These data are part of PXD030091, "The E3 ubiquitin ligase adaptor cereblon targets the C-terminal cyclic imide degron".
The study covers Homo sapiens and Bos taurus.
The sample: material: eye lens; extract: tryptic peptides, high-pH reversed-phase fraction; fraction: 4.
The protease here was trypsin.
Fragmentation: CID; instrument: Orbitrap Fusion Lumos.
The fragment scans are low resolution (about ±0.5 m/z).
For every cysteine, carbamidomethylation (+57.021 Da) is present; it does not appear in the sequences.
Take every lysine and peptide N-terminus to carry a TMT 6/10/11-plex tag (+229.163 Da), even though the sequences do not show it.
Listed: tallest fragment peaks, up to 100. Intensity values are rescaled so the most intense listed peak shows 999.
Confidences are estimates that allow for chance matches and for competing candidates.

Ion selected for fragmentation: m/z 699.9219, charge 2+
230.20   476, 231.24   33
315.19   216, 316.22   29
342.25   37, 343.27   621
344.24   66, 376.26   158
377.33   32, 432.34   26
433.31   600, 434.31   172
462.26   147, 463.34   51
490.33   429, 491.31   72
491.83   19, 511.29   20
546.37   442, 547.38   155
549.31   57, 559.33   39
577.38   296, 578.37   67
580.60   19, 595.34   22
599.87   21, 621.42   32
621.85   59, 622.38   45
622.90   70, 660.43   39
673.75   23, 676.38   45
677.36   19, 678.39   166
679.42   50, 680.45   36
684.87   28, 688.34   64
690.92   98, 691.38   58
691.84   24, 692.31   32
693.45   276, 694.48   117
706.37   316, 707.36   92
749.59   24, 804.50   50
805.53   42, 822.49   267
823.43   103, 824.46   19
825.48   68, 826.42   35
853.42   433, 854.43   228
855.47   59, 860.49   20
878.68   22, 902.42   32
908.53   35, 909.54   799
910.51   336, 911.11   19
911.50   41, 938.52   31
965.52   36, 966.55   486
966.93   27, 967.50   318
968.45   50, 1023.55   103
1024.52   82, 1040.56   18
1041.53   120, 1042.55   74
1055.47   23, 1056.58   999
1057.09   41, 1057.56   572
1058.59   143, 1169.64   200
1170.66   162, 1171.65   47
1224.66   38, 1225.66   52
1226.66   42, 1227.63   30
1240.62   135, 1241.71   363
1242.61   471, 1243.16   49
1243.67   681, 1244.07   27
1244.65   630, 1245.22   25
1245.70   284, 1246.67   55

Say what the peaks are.
mz,ion
315.19,a1
343.27,b1
376.26,y1
377.33,y1 isotope
433.31,y2
434.31,y2 isotope
462.26,a2
490.33,b2
491.31,b2 isotope
546.37,y3
547.38,y3 isotope
549.31,a3
559.33,b3-H2O
577.38,b3
578.37,b3 isotope
676.38,y4-NH3
677.36,y4-NH3 isotope
678.39,a4
688.34,b4-H2O
690.92,precursor-H2O^2
693.45,y4
694.48,y4 isotope
706.37,b4
707.36,b4 isotope
804.50,y5-H2O
822.49,y5
823.43,y5 isotope
825.48,a5
853.42,b5
854.43,b5 isotope
909.54,y6
910.51,y6 isotope
938.52,a6
966.55,b6
1023.55,b7
1024.52,b7 isotope
1056.58,y7

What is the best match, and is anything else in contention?
LFSEFLGK (99%)

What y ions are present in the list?
y1, y2, y3, y4, y5, y6 and y7.

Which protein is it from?
Glutathione S-transferase Mu 1 (GSTM1, Q9N0V4, Bos taurus), residues 137 to 144 (not unique: other genes encoding it, 2).

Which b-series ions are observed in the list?
b1, b2, b3, b4, b5, b6 and b7.